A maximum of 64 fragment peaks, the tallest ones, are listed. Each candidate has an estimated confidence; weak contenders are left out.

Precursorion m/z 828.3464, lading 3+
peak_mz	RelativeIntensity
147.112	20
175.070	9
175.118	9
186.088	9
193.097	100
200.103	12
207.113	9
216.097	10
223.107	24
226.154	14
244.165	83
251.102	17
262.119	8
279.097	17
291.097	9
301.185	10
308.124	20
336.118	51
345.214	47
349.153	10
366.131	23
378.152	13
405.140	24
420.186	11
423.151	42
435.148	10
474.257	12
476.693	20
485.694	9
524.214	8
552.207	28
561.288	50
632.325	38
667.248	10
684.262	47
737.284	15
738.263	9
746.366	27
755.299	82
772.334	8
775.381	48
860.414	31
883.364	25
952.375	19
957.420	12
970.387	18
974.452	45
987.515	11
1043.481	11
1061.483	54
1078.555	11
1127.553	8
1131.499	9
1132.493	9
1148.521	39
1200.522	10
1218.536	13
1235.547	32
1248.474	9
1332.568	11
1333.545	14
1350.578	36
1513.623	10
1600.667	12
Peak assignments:
147.112	y1 +K
244.165	y2 +P
345.214	y3 +T
474.257	y4 +E
561.288	y5 +S
632.325	y6 +A
746.366	y7 +N
860.414	y8 +N
974.452	y9 +N
1061.483	y10 +S
1148.521	y11 +S
1235.547	y12 +S
1350.578	y13 +D
1513.623	y14 +Y
1600.667	y15 +S
957.420	y18++ +NAQ
336.118	b2 +(+57.02)-YD
423.151	b3 +S
684.262	b5 +FN
755.299	b6 +A
883.364	b7 +Q
970.387	b8 +S
1248.474	b10 +YD
226.154	y2-H2O
1043.481	y10-H2O
1131.499	y11-NH3
1218.536	y12-NH3
1332.568	y13-H2O
1333.545	y13-NH3
405.140	b3-H2O
552.207	b4-H2O
737.284	b6-H2O
738.263	b6-NH3
952.375	b8-H2O
193.097	a1
308.124	a2
175.070	SS internal
186.088	NA internal
200.103	AQ internal
216.097	QS internal
223.107	SY-CO internal
251.102	SY internal
262.119	FN internal
279.097	YD internal
349.153	SFN internal
366.131	SYD internal
420.186	SFNA internal
1132.493	y11-NH3 M+1
Top hit: (+57.02)-YDSFNAQSYDSSSNNNASETPK (likely, 70%)
Neutral mass: 2482.017 Da

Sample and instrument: This one is from Arabidopsis thaliana. The proteins were cleaved with trypsin.